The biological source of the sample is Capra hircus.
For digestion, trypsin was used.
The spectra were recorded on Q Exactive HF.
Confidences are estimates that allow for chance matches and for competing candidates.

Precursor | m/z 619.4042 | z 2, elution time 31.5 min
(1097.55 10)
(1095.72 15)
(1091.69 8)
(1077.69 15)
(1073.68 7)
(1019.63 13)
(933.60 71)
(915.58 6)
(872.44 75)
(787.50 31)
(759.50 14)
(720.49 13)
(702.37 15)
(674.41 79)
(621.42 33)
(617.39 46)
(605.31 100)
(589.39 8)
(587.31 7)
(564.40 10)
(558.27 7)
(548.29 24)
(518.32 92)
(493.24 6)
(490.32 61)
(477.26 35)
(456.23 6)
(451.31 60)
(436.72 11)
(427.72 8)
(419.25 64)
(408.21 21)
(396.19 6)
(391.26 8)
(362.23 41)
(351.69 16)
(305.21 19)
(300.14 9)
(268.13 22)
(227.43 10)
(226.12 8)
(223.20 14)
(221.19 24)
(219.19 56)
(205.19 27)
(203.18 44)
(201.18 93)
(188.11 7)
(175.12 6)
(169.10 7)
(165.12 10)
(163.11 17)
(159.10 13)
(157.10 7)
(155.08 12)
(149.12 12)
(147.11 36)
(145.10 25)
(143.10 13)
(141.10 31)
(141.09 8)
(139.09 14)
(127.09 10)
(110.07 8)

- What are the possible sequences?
  [iTRAQ8plex]-GGVVGIK[iTRAQ8plex] - 0.99

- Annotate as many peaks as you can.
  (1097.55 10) ?
(1095.72 15) ?
(1091.69 8) ?
(1077.69 15) ?
(1073.68 7) ?
(1019.63 13) ?
(933.60 71) ?
(915.58 6) ?
(872.44 75) ?
(787.50 31) b_6
(759.50 14) a_6
(720.49 13) y_4
(702.37 15) ?
(674.41 79) b_5
(621.42 33) y_3
(617.39 46) b_4
(605.31 100) ?
(589.39 8) a_4
(587.31 7) ?
(564.40 10) y_2
(558.27 7) ?
(548.29 24) ?
(518.32 92) b_3
(493.24 6) ?
(490.32 61) a_3
(477.26 35) ?
(456.23 6) ?
(451.31 60) y_1
(436.72 11) ?
(427.72 8) ?
(419.25 64) b_2
(408.21 21) ?
(396.19 6) ?
(391.26 8) a_2
(362.23 41) b_1
(351.69 16) ?
(305.21 19) intact tag
(300.14 9) ?
(268.13 22) ?
(227.43 10) ?
(226.12 8) ?
(223.20 14) ?
(221.19 24) ?
(219.19 56) ?
(205.19 27) ?
(203.18 44) ?
(201.18 93) ?
(188.11 7) ?
(175.12 6) ?
(169.10 7) ?
(165.12 10) ?
(163.11 17) ?
(159.10 13) ?
(157.10 7) ?
(155.08 12) ?
(149.12 12) ?
(147.11 36) ?
(145.10 25) ?
(143.10 13) ?
(141.10 31) ?
(141.09 8) ?
(139.09 14) ?
(127.09 10) ?
(110.07 8) ?

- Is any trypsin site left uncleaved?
  Zero.

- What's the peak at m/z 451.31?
  The peak at m/z 451.31 is y_1: the last residue (K), charge 1+.

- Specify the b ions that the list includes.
  b1, b2, b3, b4, b5 and b6.